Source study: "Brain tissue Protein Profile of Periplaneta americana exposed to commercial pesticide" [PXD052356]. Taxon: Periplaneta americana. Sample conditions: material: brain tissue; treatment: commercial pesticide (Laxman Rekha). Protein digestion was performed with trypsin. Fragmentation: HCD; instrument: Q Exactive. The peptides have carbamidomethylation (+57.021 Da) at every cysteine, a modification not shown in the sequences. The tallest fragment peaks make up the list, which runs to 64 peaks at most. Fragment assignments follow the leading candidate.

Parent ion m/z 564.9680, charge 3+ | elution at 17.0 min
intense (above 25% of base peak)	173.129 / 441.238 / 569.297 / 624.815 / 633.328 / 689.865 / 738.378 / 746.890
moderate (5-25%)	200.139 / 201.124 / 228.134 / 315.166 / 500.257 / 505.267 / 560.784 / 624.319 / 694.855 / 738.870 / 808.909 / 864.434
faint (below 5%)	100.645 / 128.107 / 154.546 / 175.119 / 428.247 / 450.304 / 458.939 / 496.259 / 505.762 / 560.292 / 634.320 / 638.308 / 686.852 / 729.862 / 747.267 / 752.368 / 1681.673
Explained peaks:
* 175.119 = y1 +R
* 500.257 = y5
* 441.238 = y8²⁺ +PQR
* 505.267 = y9²⁺ +Q
* 569.297 = y10²⁺ +Q
* 633.328 = y11²⁺ +Q
* 689.865 = y12²⁺ +L
* 746.890 = y13²⁺ +N
* 201.124 = b2 +SL
* 315.166 = b3 +N
* 428.247 = b4 +L
* 560.784 = y10-NH3²⁺
* 624.815 = y11-NH3²⁺
* 738.378 = y13-NH3²⁺
* 173.129 = a2
* 200.139 = int LN-CO
* 228.134 = int LN
Best match: SLNLQQQPQRPGGNR
How sure: 99%
Mass error: +0.4 ppm
Bond coverage: 8 of 14
Source protein: DUF4817 domain-containing protein (ANN_00985, A0ABQ8TV72)
Species: Periplaneta americana
Precursor neutral mass: 1691.882 Da
Stretches of unproven order: S1-L2, P8-R10, P11-N14